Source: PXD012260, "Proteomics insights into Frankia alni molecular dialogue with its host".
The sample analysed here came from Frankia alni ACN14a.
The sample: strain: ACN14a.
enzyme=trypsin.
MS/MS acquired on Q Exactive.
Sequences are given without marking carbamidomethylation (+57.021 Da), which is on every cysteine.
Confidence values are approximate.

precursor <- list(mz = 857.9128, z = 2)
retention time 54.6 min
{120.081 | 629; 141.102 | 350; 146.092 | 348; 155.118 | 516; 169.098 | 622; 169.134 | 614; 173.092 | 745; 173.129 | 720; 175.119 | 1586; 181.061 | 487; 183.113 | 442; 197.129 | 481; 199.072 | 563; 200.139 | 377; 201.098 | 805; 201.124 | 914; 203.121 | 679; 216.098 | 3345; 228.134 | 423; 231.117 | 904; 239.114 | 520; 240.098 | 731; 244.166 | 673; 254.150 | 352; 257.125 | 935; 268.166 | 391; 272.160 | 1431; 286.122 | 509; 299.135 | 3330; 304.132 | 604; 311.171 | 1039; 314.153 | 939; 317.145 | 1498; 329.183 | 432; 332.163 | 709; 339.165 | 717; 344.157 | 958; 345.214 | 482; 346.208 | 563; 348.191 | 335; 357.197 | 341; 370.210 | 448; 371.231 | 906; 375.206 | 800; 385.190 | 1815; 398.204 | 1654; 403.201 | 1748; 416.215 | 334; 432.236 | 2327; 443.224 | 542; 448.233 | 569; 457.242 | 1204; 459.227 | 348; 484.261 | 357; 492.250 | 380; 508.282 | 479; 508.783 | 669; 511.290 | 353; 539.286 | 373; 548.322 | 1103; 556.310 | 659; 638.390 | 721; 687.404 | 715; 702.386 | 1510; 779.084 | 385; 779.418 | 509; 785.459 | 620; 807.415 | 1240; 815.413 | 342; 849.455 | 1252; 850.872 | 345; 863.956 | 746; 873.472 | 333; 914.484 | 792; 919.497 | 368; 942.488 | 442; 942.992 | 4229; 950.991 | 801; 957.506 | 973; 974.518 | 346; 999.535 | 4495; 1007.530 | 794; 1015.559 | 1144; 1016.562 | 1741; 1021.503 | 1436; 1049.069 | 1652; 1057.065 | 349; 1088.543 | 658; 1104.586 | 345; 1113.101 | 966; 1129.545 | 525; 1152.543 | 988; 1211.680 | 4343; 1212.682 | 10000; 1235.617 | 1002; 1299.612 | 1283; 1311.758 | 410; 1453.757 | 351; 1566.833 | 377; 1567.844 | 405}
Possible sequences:
#1 SQTVFMGDFPLM[Oxidation]TPK (confident)
Modified residues: oxidation on M12; Formula: C77H119N17O23S2; Precursor error: +0.3 ppm; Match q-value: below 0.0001; From protein: DNA-directed RNA polymerase subunit beta (rpoB, Q0RRT0); Residues: 125-139; Precursor neutral mass: 1713.811 Da; Residues the ladder does not order: S1-Q2, G7-D8, P10-L11, P14-K15
Ions assigned: [(120.08, "imm(F)"), (199.07, "b2-NH3"), (216.10, "b2"), (244.17, "y2"), (299.14, "b3-H2O"), (317.15, "b3"), (345.21, "y3"), (398.20, "b4-H2O"), (416.22, "b4"), (492.25, "y4"), (638.39, "y6-CH4SO"), (702.39, "y6"), (785.46, "y7-CH4SO"), (849.46, "y7"), (957.51, "y9-CH4SO"), (1021.50, "y9"), (1088.54, "y10-CH4SO"), (1152.54, "y10"), (1235.62, "y11-CH4SO"), (1299.61, "y11")]
Probably co-isolated: VMTAVPVPAVAEPYIR, 2+, precursor 856.97. Ions: y1 175.12, b2 231.12, b3 332.16, b4 403.20, y4 548.32, y9 1015.56, y11 1211.68